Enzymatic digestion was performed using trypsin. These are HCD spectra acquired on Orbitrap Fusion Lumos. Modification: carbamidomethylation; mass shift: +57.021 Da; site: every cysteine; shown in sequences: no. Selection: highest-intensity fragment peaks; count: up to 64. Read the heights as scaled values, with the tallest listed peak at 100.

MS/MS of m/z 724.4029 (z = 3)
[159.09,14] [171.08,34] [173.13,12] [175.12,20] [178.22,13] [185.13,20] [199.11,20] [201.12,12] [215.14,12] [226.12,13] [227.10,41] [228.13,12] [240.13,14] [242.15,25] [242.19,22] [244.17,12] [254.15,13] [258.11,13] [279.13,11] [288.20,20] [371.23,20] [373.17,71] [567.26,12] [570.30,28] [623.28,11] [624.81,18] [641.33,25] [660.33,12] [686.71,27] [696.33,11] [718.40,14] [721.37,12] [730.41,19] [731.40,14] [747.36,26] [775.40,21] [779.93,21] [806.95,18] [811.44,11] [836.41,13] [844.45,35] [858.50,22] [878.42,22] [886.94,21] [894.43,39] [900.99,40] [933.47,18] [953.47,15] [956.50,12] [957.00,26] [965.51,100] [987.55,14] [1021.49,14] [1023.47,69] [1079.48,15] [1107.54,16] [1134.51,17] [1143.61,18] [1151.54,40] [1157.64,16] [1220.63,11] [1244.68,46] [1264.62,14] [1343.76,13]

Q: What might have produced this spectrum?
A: LKELESQVSGLEKEAIELR, 99%

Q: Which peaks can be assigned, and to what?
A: y1 = 175.12; b2 = 242.19; y2 = 288.20; b3 = 371.23; y18^3 = 686.71; prec-H2O^3 = 718.40; y6 = 730.41; y14^2 = 779.93; y15^2 = 844.45; y7 = 858.50; y16^2 = 900.99; y17-H2O^2 = 956.50; y17-NH3^2 = 957.00; y17^2 = 965.51; y8 = 987.55; y10 = 1157.64; y11 = 1244.68; y12 = 1343.76